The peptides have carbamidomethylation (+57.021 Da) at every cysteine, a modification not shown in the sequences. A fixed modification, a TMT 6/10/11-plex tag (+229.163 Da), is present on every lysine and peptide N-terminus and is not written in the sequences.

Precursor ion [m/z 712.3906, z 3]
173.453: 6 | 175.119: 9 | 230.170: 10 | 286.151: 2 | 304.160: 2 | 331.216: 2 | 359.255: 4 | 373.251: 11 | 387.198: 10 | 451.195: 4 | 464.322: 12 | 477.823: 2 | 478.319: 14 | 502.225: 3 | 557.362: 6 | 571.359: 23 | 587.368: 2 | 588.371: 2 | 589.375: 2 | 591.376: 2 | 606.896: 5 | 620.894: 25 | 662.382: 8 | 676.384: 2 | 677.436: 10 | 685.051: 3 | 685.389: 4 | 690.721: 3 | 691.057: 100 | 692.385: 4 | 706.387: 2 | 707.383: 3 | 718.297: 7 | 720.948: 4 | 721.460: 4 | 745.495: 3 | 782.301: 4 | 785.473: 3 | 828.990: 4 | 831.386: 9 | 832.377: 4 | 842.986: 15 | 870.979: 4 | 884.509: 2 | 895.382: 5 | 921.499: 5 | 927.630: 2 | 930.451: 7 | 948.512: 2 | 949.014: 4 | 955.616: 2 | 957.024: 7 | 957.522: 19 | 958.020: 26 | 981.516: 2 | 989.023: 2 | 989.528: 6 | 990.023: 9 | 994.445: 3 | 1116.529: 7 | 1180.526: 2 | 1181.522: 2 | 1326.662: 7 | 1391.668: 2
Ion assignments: 175.12 -> y1, 304.16 -> y2, 451.20 -> y3, 782.30 -> y6, 895.38 -> y7, 994.45 -> y8, 1180.53 -> y9, 331.22 -> b1, 745.50 -> b3, 373.25 -> b3^2+, 478.32 -> b5^2+, 571.36 -> b6^2+, 620.89 -> b7^2+, 677.44 -> b8^2+, 720.95 -> b9^2+, 785.47 -> b10^2+, 842.99 -> b11^2+, 286.15 -> y2-H2O, 387.20 -> y3-CH4SO, 502.23 -> y4-CH4SO, 718.30 -> y6-CH4SO, 831.39 -> y7-CH4SO, 930.45 -> y8-CH4SO, 1116.53 -> y9-CH4SO, 1326.66 -> y11-CH4SO, 691.06 -> parent-CH4SO^3+, 706.39 -> parent-H2O^3+, 230.17 -> cleaved tag, 1181.52 -> y9 isotope
Peptide call: TGKPIWVISEDM[+15.9949]ER [99%]
Molecular formula: C89[13C]8H157N21[15N]2O28S; Calculated mass: 2134.1498 Da; Bonds covered: 11 of 13; Order taken from the database: G2-K3, P4-I5

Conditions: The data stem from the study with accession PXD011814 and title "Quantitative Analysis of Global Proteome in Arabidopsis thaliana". Organism: Arabidopsis thaliana. Experimental condition: material: seedling. The proteins were cleaved with trypsin. Instrument = Q Exactive; fragmentation = HCD.